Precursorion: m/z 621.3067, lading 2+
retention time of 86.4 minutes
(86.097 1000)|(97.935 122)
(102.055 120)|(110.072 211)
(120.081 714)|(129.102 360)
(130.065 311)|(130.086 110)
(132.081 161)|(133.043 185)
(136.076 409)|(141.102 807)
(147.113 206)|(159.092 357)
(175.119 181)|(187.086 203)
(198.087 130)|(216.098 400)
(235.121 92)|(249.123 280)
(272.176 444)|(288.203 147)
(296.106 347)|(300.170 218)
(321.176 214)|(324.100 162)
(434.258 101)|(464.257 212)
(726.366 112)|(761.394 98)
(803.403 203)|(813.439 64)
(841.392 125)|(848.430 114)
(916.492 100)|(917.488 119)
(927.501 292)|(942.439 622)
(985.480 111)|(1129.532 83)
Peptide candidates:
1. LWTDEYLSSK | 0.99
Elemental formula: C57H84N12O19 | Precursor error: +1.0 ppm | Cleavages seen: 6 of 9 | From protein: JmjC domain-containing protein (NEMVEDRAFT_v1g245101, A7SGD8) | Protein positions: 77-86 | Species: Nematostella vectensis | Observed mass: 1240.599 Da | Stretches of unproven order: L1-W2, E5-Y6
Annotated peaks:
(86.097 1000) = Imm-L/I|(97.935 122) = n/a
(102.055 120) = Imm-E|(110.072 211) = n/a
(120.081 714) = n/a|(129.102 360) = y1-H2O
(130.065 311) = n/a|(130.086 110) = y1-NH3
(132.081 161) = n/a|(133.043 185) = n/a
(136.076 409) = Imm-Y|(141.102 807) = n/a
(147.113 206) = y1|(159.092 357) = Imm-W
(175.119 181) = n/a|(187.086 203) = n/a
(198.087 130) = n/a|(216.098 400) = n/a
(235.121 92) = n/a|(249.123 280) = n/a
(272.176 444) = a2|(288.203 147) = n/a
(296.106 347) = n/a|(300.170 218) = b2
(321.176 214) = y3|(324.100 162) = n/a
(434.258 101) = y4|(464.257 212) = n/a
(726.366 112) = y6|(761.394 98) = n/a
(803.403 203) = n/a|(813.439 64) = n/a
(841.392 125) = y7|(848.430 114) = n/a
(916.492 100) = n/a|(917.488 119) = n/a
(927.501 292) = n/a|(942.439 622) = y8
(985.480 111) = n/a|(1129.532 83) = n/a

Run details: This one is from Nematostella vectensis. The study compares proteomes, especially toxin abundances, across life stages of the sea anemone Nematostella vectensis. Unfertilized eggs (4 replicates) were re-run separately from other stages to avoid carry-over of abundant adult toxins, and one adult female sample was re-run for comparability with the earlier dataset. The sample was digested using trypsin. Spectra were acquired by HCD fragmentation; the instrument was Q Exactive.